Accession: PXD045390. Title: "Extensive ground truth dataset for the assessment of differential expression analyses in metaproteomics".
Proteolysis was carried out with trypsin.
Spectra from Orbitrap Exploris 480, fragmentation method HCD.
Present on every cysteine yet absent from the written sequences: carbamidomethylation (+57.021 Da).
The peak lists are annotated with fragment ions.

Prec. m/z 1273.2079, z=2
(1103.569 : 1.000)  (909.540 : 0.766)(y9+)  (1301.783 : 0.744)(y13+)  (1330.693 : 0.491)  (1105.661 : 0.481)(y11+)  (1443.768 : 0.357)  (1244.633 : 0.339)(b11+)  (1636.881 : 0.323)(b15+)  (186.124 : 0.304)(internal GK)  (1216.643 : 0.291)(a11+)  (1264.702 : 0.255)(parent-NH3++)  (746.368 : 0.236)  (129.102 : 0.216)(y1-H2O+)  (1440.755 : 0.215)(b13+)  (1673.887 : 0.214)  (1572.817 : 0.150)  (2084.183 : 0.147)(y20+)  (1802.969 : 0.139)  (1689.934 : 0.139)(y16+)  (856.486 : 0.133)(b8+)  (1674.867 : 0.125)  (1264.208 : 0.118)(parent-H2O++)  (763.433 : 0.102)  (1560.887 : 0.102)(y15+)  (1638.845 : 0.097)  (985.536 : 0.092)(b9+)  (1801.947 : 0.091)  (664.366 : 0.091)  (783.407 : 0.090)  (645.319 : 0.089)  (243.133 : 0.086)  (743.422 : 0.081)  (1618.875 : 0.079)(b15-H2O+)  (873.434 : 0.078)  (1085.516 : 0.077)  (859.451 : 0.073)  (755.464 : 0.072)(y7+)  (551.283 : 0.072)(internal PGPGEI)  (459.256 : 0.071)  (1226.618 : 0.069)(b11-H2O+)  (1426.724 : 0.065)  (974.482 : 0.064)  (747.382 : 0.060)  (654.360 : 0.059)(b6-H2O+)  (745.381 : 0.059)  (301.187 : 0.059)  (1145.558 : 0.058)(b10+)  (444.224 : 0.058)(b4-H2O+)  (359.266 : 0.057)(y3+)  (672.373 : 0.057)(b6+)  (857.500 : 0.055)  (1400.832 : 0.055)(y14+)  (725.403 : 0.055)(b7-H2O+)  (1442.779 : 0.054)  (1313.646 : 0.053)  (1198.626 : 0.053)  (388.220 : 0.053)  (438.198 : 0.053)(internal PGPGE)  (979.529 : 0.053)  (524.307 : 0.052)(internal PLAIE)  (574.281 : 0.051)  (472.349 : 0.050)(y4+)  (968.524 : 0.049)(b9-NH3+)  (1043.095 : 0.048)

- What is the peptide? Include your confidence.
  {"EFGKPLAIECVPVPVPGPGEILVK": 0.99}
Apparently also in the isolation window: IELSSSQQTEINLPFITADASGPK/2 at m/z 1273.65, with 243.133 (b2+), 301.187 (y3+), 388.220 (y4+), 459.256 (y5+), 574.281 (y6+), 645.319 (y7+), 746.368 (y8+), 859.451 (y9+), 873.434 (b8+), 974.482 (b9+), 1103.569 (y11+), 1330.693 (y13+), 1572.817 (y15+)